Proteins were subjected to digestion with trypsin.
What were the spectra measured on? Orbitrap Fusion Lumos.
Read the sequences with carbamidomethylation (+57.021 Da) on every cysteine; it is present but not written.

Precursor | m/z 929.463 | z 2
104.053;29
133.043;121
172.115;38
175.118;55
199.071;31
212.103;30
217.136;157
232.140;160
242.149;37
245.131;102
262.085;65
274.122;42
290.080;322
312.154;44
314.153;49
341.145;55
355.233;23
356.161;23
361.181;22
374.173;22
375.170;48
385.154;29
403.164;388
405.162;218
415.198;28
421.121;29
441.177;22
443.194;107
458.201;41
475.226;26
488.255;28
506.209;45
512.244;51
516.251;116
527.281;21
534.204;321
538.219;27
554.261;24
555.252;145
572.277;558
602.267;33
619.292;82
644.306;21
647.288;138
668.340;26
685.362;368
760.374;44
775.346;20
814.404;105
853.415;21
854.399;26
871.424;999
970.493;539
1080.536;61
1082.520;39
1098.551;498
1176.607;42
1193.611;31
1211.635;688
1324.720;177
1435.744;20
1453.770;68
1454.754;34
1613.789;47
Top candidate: MLCEILQVGELPNEGR, 99%
Modifications: only the fixed ones; Cleavages seen: 14 of 15; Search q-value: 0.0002
Identified fragments:
175.118: y_1
232.140: y_2
361.181: y_3
475.226: y_4
572.277: y_5
685.362: y_6
814.404: y_7
871.424: y_8
970.493: y_9
1098.551: y_10
1211.635: y_11
1324.720: y_12
1453.770: y_13
1613.789: y_14
245.131: b_2
405.162: b_3
534.204: b_4
647.288: b_5
760.374: b_6
458.201: y_4-17
555.252: y_5-17
668.340: y_6-17
853.415: y_8-18
854.399: y_8-17
1080.536: y_10-18
1435.744: y_13-18
217.136: a_2
506.209: a_4
619.292: a_5
212.103: PN internal
242.149: LQ internal
262.085: CE-28 internal
274.122: LC internal
290.080: CE internal
341.145: PNE internal
355.233: ILQ internal
385.154: LCE-18 internal
403.164: LCE internal
516.251: LCEI internal
104.053: immonium M
133.043: immonium C(cam)